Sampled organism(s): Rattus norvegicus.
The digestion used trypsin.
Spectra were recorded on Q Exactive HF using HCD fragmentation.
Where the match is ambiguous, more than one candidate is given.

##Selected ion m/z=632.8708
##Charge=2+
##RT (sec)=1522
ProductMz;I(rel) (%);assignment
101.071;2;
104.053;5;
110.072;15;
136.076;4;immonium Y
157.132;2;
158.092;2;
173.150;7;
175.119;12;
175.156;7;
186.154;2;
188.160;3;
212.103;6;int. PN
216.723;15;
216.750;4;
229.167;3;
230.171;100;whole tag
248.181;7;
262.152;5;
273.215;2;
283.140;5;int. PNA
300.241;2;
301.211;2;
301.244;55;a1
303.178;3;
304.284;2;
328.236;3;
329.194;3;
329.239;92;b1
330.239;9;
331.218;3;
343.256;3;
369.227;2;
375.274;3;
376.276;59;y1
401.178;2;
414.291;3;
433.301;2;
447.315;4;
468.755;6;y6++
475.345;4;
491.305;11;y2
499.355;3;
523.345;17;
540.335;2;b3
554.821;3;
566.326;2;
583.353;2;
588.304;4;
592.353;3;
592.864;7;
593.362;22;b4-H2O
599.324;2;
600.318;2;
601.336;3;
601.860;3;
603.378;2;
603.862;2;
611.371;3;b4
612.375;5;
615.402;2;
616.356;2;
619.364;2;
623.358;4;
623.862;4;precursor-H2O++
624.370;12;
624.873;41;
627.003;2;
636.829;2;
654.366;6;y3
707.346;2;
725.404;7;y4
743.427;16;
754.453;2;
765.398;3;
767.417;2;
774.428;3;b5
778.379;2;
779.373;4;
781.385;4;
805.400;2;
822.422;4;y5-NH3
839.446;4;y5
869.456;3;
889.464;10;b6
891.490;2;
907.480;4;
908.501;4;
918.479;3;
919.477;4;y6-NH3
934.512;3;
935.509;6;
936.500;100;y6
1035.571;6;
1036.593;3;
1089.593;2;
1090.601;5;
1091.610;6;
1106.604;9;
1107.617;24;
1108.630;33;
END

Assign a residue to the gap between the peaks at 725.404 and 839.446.
Observed difference: 114.042. Matching residue: asparagine (N). Residue mass: 114.043.

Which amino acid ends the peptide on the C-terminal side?
K (lysine).

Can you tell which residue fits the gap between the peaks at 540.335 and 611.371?
It works out to 71.036, which fits alanine (A) (residue mass 71.037).

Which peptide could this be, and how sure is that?
[TMT6plex]-VPNAYDK[TMT6plex], probability 0.99

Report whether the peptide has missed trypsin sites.
No missed sites.

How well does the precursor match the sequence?
Against the calculated m/z of 632.8687, the error is +3.3 ppm.

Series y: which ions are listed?
y1, y2, y3, y4, y5 and y6.